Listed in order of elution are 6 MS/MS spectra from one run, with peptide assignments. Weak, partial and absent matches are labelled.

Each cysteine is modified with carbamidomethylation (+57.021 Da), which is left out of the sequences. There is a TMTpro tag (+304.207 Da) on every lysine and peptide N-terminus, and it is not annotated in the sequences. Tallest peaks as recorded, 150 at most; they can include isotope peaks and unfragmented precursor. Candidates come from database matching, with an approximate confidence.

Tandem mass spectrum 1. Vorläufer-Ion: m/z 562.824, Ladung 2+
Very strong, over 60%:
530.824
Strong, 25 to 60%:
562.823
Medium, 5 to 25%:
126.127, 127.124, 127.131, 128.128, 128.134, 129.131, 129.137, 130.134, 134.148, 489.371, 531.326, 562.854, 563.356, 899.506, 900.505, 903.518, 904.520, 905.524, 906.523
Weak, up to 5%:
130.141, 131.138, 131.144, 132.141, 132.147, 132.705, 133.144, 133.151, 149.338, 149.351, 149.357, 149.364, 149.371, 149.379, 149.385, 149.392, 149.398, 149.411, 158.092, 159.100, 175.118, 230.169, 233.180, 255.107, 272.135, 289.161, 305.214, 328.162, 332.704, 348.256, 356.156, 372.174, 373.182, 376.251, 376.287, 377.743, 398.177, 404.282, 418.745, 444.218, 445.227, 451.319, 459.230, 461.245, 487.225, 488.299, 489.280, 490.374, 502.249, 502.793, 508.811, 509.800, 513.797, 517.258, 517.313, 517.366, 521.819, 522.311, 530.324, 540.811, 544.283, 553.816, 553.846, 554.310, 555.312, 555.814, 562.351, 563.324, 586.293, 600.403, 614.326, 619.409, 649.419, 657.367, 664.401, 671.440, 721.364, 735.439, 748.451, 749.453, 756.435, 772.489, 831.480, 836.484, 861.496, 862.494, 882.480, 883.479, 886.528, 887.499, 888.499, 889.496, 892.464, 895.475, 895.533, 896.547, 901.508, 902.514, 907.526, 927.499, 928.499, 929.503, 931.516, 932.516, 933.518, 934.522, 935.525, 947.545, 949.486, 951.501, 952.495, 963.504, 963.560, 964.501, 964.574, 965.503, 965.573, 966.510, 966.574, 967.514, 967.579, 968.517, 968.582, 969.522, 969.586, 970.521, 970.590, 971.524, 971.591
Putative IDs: {"VLM[+15.9949]ATNR": "55%", "VIM[+15.9949]ATNR": "35%"}
Neutral mass: 1123.633 Da
Ions assigned (best match):
- reporter ion, 126.127
- reporter ion, 127.124
- reporter ion, 127.131
- reporter ion, 128.128
- reporter ion, 128.134
- reporter ion, 129.131
- reporter ion, 129.137
- reporter ion, 130.134
- reporter ion, 130.141
- reporter ion, 131.138
- reporter ion, 131.144
- reporter ion, 132.141
- reporter ion, 132.147
- reporter ion, 133.144
- reporter ion, 133.151
- reporter ion, 134.148
- y1-NH3+, 158.092
- y1+, 175.118
- y2-NH3+, 272.135
- y2+, 289.161
- intact tag, 305.214
- y3-NH3+, 373.182
- a1+, 376.287
- b1+, 404.282
- y4-NH3+, 444.218
- y4+, 461.245
- a2+, 489.371
- a2+ isotope, 490.374
- b2+, 517.366
- precursor-CH4SO++, 530.824
- precursor-CH4SO++ isotope, 531.326
- y5-CH4SO+, 544.283
- precursor-H2O++, 553.816
- precursor-NH3++, 554.310
- precursor++, 562.823
- precursor++ isotope, 563.324
- b3-CH4SO+, 600.403
- y6-CH4SO+, 657.367
- b3+, 664.401
- b4-CH4SO+, 671.440
- y6+, 721.364
- b4+, 735.439
- b5-CH4SO+, 772.489
- b5+, 836.484
- b6-CH4SO+, 886.528
- b6-H2O+, 932.516
- b6-H2O+ isotope, 933.518
- b6-H2O+ 2nd isotope, 934.522
- b6-H2O+ 3rd isotope, 935.525

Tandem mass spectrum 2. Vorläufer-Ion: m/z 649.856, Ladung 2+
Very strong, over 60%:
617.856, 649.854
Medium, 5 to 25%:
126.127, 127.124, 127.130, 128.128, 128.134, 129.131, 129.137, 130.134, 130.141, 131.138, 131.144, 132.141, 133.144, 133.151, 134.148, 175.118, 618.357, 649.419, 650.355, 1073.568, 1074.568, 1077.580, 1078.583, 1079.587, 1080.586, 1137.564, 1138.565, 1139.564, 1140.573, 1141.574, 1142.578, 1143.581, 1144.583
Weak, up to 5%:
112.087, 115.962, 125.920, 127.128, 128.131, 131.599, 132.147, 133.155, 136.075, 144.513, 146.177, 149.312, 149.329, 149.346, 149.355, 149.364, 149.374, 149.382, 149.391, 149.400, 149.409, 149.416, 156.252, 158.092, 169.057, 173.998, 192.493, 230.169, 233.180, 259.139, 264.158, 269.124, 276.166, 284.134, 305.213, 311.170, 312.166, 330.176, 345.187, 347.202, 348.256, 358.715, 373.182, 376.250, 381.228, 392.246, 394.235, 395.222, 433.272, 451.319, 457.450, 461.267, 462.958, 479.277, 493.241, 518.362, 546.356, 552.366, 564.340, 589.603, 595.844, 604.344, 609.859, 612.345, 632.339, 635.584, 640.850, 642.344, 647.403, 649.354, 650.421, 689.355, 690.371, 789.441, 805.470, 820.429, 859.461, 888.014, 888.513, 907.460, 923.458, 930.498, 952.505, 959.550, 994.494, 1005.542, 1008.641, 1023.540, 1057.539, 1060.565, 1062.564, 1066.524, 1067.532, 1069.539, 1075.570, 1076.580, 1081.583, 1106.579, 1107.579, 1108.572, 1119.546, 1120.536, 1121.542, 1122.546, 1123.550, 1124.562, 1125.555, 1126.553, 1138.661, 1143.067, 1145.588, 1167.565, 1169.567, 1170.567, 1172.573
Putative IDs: {"AGITSAM[+15.9949]ATR": "90%"}
Intensity explained: 58%
Cleavages seen: 8 of 9
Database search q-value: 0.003
Neutral mass: 1297.697 Da
Ions assigned:
- imm(R-NH3), 112.087
- reporter ion, 126.127
- reporter ion, 127.124
- reporter ion, 127.128
- reporter ion, 127.130
- reporter ion, 128.128
- reporter ion, 128.131
- reporter ion, 128.134
- reporter ion, 129.131
- reporter ion, 129.137
- reporter ion, 130.134
- reporter ion, 130.141
- reporter ion, 131.138
- reporter ion, 131.144
- reporter ion, 132.141
- reporter ion, 132.147
- reporter ion, 133.144
- reporter ion, 133.151
- reporter ion, 133.155
- reporter ion, 134.148
- y1-NH3+, 158.092
- y1+, 175.118
- y2-NH3+, 259.139
- y2+, 276.166
- intact tag, 305.213
- y3-NH3+, 330.176
- y3+, 347.202
- a1+, 348.256
- b1+, 376.250
- b2+, 433.272
- a3+, 518.362
- b3+, 546.356
- precursor-CH4SO++, 617.856
- precursor-CH4SO++ isotope, 618.357
- precursor-H2O++, 640.850
- b4+, 647.403
- precursor++, 649.854
- precursor++ isotope, 650.355
- y7-CH4SO+, 689.355
- b6+, 805.470
- y9-CH4SO+, 859.461
- b7-CH4SO+, 888.513
- y9+, 923.458
- b7+, 952.505
- b8-CH4SO+, 959.550
- b8+, 1023.540
- b9-H2O+, 1106.579

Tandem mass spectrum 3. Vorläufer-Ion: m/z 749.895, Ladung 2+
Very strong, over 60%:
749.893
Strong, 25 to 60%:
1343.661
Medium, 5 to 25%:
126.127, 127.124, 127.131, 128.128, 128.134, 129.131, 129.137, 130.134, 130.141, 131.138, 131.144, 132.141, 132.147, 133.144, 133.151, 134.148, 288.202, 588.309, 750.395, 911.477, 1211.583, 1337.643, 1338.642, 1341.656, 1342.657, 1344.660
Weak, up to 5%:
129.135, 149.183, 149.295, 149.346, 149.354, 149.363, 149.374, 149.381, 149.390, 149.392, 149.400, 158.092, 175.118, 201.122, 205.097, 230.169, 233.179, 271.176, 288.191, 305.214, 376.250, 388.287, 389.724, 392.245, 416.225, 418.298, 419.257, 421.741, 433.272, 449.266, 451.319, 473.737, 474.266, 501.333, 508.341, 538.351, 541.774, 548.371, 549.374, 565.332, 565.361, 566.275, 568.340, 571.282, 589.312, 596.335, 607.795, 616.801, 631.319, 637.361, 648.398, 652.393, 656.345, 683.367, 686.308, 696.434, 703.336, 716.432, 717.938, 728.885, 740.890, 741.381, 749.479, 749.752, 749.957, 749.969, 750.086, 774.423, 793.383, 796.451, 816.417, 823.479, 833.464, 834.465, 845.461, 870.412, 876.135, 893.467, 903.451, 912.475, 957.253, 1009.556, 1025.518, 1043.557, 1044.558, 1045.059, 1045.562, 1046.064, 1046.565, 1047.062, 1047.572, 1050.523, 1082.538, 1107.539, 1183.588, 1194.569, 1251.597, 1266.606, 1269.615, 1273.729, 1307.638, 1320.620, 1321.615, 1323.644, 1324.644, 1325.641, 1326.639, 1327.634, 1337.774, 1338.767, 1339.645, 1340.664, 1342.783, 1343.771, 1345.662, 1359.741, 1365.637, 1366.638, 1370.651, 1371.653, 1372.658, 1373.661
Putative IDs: {"SGFSLDNGELR": "99%"}
Intensity explained: 60%
Cleavages seen: 10 of 10
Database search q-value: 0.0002
Neutral mass: 1497.775 Da
Ions assigned:
- reporter ion, 126.127
- reporter ion, 127.124
- reporter ion, 127.131
- reporter ion, 128.128
- reporter ion, 128.134
- reporter ion, 129.131
- reporter ion, 129.135
- reporter ion, 129.137
- reporter ion, 130.134
- reporter ion, 130.141
- reporter ion, 131.138
- reporter ion, 131.144
- reporter ion, 132.141
- reporter ion, 132.147
- reporter ion, 133.144
- reporter ion, 133.151
- reporter ion, 134.148
- y1-NH3+, 158.092
- y1+, 175.118
- y2-NH3+, 271.176
- y2+, 288.202
- intact tag, 305.214
- b1+, 392.245
- b2+, 449.266
- y4+, 474.266
- a3+, 568.340
- y5-NH3+, 571.282
- y5+, 588.309
- y5+ isotope, 589.312
- b3+, 596.335
- b4+, 683.367
- y6-NH3+, 686.308
- y6+, 703.336
- precursor-H2O++, 740.890
- precursor-NH3++, 741.381
- precursor++, 749.893
- b5+, 796.451
- y7+, 816.417
- b6-H2O+, 893.467
- y8+, 903.451
- b6+, 911.477
- b6+ isotope, 912.475
- b7+, 1025.518
- y9+, 1050.523
- b8+, 1082.538
- y10+, 1107.539
- a9+, 1183.588
- b9+, 1211.583
- b10-NH3+, 1307.638

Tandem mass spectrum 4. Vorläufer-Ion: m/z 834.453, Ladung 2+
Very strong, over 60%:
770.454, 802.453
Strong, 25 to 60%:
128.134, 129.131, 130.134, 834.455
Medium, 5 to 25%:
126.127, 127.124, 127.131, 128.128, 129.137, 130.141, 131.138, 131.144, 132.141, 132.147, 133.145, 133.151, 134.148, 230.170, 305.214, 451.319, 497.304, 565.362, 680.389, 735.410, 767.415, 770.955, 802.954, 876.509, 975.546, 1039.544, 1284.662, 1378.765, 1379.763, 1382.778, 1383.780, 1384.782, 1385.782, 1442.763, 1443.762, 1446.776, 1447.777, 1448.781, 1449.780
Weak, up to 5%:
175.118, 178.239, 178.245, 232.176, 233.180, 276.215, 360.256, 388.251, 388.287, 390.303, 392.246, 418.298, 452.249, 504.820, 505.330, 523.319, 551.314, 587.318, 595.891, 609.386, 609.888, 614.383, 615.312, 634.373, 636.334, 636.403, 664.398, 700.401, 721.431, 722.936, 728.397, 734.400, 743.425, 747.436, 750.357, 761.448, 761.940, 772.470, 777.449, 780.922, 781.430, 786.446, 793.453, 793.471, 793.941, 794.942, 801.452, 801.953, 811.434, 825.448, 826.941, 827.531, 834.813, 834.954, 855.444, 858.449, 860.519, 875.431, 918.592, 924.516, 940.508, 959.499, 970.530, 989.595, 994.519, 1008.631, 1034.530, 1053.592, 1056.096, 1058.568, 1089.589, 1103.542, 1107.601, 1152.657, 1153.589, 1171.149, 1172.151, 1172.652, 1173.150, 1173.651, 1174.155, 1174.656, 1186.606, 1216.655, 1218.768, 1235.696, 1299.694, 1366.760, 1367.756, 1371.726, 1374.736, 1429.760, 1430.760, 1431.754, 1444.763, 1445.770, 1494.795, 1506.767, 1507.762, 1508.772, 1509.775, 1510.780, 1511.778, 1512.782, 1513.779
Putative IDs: {"M[+15.9949]YLM[+15.9949]LDNK": "90%"}
Intensity explained: 57%
Cleavages seen: 7 of 7
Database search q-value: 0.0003
Neutral mass: 1666.891 Da
Ions assigned:
- reporter ion, 126.127
- reporter ion, 127.124
- reporter ion, 127.131
- reporter ion, 128.128
- reporter ion, 128.134
- reporter ion, 129.131
- reporter ion, 129.137
- reporter ion, 130.134
- reporter ion, 130.141
- reporter ion, 131.138
- reporter ion, 131.144
- reporter ion, 132.141
- reporter ion, 132.147
- reporter ion, 133.145
- reporter ion, 133.151
- reporter ion, 134.148
- intact tag, 305.214
- y1+, 451.319
- b1+, 452.249
- b2-CH4SO+, 551.314
- y2+, 565.362
- a2+, 587.318
- b2+, 615.312
- b3-CH4SO+, 664.398
- y3+, 680.389
- a3+, 700.401
- b3+, 728.397
- y4+, 793.471
- precursor-CH4SO++, 802.453
- precursor-CH4SO++ isotope, 802.954
- b4-CH4SO+, 811.434
- precursor-H2O++, 825.448
- precursor++, 834.455
- precursor++ isotope, 834.954
- b4+, 875.431
- y5-CH4SO+, 876.509
- b5-CH4SO+, 924.516
- y5+, 940.508
- y6-CH4SO+, 989.595
- b6-CH4SO+, 1039.544
- y6+, 1053.592
- b6+, 1103.542
- y7-CH4SO+, 1152.657
- b7-CH4SO+, 1153.589
- y7+, 1216.655

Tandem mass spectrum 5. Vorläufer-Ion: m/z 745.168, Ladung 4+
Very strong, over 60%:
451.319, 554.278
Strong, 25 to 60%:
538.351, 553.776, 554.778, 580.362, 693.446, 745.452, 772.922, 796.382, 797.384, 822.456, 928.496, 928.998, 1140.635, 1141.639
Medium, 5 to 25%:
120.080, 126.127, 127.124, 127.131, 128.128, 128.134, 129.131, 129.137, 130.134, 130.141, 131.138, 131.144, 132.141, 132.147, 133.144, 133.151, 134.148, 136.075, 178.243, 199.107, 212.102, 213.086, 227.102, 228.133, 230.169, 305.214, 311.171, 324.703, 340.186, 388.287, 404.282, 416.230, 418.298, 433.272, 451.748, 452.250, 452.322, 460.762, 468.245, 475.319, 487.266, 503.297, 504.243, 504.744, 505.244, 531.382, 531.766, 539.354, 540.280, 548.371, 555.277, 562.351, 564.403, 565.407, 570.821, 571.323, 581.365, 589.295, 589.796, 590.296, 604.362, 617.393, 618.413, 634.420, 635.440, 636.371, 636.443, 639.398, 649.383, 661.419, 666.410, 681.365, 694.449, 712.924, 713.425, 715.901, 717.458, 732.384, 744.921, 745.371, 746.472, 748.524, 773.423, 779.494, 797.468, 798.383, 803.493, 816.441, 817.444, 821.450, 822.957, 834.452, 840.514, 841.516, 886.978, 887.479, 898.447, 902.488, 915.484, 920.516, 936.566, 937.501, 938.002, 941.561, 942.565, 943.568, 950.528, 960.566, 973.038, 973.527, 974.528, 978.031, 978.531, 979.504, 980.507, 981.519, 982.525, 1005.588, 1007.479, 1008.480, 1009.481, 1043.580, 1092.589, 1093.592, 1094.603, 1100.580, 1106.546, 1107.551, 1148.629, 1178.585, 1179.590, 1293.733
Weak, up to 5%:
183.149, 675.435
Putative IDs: {"VALSGLDVYAHNVETVPELQSK": "99%"}
Intensity explained: 40%
Cleavages seen: 15 of 21
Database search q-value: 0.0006
Neutral mass: 2976.643 Da
Ions assigned:
- reporter ion, 126.127
- reporter ion, 127.124
- reporter ion, 127.131
- reporter ion, 128.128
- reporter ion, 128.134
- reporter ion, 129.131
- reporter ion, 129.137
- reporter ion, 130.134
- reporter ion, 130.141
- reporter ion, 131.138
- reporter ion, 131.144
- reporter ion, 132.141
- reporter ion, 132.147
- reporter ion, 133.144
- reporter ion, 133.151
- reporter ion, 134.148
- imm(Y), 136.075
- intact tag, 305.214
- y3-H2O++, 324.703
- internal-PEL, 340.186
- b1+, 404.282
- y1+, 451.319
- y1+ isotope, 452.322
- internal-PELQ, 468.245
- b2+, 475.319
- y6++, 503.297
- y2+, 538.351
- y2+ isotope, 539.354
- internal-PELQS, 555.277
- y3-NH3+, 649.383
- y3+, 666.410
- b4+, 675.435
- b11++, 715.901
- b12++, 772.922
- b12++ isotope, 773.423
- y4+, 779.494
- b13++, 822.456
- b13++ isotope, 822.957
- y12-NH3++, 834.452
- b14++, 886.978
- b14++ isotope, 887.479
- b15-H2O++, 928.496
- b15-H2O++ isotope, 928.998
- b15++, 937.501
- b15++ isotope, 938.002
- b7-H2O+, 942.565
- b7-H2O+ isotope, 943.568
- b7+, 960.566
- b16-H2O++, 978.031
- b16-H2O++ isotope, 978.531
- y6+, 1005.588
- b10+, 1293.733
Another precursor seems to contribute: QM[+15.9949]TDPNVALTFLEK, 3+, precursor 744.41. Ions: y2+ 580.362, y3+ 693.446, b4+ 796.382, y4+ 840.514, y5+ 941.561, b6+ 1007.479, b7+ 1106.546

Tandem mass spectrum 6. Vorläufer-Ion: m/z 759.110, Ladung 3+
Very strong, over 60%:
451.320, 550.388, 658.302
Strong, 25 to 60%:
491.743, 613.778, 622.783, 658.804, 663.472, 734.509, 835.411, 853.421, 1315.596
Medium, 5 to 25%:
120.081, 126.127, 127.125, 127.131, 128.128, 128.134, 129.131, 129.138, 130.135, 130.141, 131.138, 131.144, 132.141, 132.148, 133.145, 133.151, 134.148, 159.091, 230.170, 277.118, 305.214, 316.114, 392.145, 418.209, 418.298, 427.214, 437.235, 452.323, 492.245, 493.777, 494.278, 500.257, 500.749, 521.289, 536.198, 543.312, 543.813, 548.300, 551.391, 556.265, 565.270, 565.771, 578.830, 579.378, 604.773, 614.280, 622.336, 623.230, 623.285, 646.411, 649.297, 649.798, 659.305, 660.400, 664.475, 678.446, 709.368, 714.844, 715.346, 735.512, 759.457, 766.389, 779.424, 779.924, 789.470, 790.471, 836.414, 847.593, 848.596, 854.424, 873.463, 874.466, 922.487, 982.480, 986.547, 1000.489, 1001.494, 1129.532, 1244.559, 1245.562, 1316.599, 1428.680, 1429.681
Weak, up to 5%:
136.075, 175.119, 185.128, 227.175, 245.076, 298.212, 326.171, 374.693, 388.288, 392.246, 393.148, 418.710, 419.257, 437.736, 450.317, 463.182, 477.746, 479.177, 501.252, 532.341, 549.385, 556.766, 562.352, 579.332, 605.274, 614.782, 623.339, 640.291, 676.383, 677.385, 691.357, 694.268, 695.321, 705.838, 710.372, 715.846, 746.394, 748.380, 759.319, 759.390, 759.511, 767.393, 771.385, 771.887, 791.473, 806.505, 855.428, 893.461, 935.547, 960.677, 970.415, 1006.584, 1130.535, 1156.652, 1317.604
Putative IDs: {"AGDPLDLVALAEQVQK": "90%"}
Intensity explained: 21%
Cleavages seen: 10 of 15
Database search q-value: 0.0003
Neutral mass: 2274.308 Da
Ions assigned:
- reporter ion, 126.127
- reporter ion, 127.125
- reporter ion, 127.131
- reporter ion, 128.128
- reporter ion, 128.134
- reporter ion, 129.131
- reporter ion, 129.138
- reporter ion, 130.135
- reporter ion, 130.141
- reporter ion, 131.138
- reporter ion, 131.144
- reporter ion, 132.141
- reporter ion, 132.148
- reporter ion, 133.145
- reporter ion, 133.151
- reporter ion, 134.148
- intact tag, 305.214
- y1+, 451.320
- y1+ isotope, 452.323
- b3+, 548.300
- y2-NH3+, 562.352
- y2+, 579.378
- y3+, 678.446
- y4+, 806.505
- b6+, 873.463
- b6+ isotope, 874.466
- y5+, 935.547
- b7+, 986.547
- y6+, 1006.584
- b9+, 1156.652

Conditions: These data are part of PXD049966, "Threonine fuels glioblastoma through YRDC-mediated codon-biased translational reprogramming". Taxonomy: Homo sapiens. Cell pellets lysed in NP-40 buffer with protease and phosphatase inhibitors; 50 µg protein trypsin-digested, TMTpro labelled, fractionated, and analysed on an Orbitrap Fusion Lumos with MS2 acquisition. Conditions of this sample: strain: GSC456; material: glioblastoma stem cells; health: glioblastoma; fraction: 04. Peptides were produced with trypsin as the protease. Instrument used: Orbitrap Fusion Lumos. Fragmentation used: HCD.